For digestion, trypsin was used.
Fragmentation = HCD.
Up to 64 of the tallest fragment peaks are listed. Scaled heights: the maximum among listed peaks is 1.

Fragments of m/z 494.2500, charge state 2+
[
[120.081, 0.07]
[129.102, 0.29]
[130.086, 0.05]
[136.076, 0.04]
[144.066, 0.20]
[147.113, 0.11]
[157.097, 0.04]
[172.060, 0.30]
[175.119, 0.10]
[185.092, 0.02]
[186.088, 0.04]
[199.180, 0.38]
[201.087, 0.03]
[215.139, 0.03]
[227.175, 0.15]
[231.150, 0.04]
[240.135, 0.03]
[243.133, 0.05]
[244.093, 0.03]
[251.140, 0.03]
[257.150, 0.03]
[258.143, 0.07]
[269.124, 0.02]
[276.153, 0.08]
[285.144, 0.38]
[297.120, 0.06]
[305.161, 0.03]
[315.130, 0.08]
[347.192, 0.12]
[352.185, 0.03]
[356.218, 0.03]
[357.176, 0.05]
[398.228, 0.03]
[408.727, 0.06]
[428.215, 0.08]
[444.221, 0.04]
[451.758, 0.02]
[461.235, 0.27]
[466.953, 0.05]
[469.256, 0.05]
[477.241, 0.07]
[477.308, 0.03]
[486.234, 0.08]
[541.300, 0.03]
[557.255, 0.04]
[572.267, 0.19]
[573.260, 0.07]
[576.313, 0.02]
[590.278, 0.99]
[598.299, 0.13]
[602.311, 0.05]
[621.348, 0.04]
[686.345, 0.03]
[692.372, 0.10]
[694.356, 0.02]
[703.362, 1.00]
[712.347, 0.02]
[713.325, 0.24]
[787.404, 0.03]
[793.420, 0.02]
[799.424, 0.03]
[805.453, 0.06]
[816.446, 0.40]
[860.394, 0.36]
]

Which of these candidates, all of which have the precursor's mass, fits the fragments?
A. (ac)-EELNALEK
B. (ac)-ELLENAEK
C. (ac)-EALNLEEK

Best fit: B

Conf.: very likely
Fragment assignments: y6 = 703.362 | y5 = 590.278 | y7 = 816.446 | int. LL-CO = 199.180 | b2 = 285.144 | b1 = 172.060 | y1-H2O = 129.102 | y4 = 461.235 | a1 = 144.066 | y5-H2O = 572.267 | int. LL = 227.175 | y3 = 347.192 | y1 = 147.113 | y2 = 276.153 | int. ENA = 315.130 | int. LENA = 428.215 | y2-H2O = 258.143 | int. ENA-H2O = 297.120 | y7 2+ = 408.727 | int. LE = 243.133 | int. LEN = 357.176 | y1-NH3 = 130.086 | int. NA = 186.088 | int. EN = 244.093 | int. LE-CO = 215.139 | b3 = 398.228 | a2 = 257.150 | y6 2+ = 352.185 | y7-NH3 = 799.424 | int. LLE = 356.218 | int. AE = 201.087 | b6 = 712.347